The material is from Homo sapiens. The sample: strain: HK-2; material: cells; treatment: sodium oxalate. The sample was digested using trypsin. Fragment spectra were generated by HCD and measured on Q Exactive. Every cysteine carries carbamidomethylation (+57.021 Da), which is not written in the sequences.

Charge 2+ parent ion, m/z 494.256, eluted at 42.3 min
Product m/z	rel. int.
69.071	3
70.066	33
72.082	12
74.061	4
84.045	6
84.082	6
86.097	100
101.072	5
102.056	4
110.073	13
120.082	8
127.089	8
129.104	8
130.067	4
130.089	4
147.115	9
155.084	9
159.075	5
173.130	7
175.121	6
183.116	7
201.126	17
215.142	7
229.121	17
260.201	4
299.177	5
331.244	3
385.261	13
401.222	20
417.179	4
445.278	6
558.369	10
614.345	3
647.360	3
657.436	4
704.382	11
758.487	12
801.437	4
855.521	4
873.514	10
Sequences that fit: {"DAPGFDPLR": 0.99}
Calculated monoisotopic mass: 986.4821 Da
Explained intensity: 53%
Bond coverage: 5 of 8
From protein: Annexin A11 (ANXA11, P50995)
Residues: 196-204
Organism: Homo sapiens
Precursor neutral mass: 986.497 Da
Specificity: one end was not made by the enzyme
Order taken from the database: D1-A2, F5-D6, P7-L8
Interpreted peaks: y1 +R at 175.121; y3 +PL at 385.261; y5 +FD at 647.360; y6 +G at 704.382; y7 +P at 801.437; y7++ at 401.222; internal-PG-CO at 127.089; internal-PG at 155.084; internal-PGFD at 417.179; imm(P) at 70.066; imm(L/I) at 86.097; imm(F) at 120.082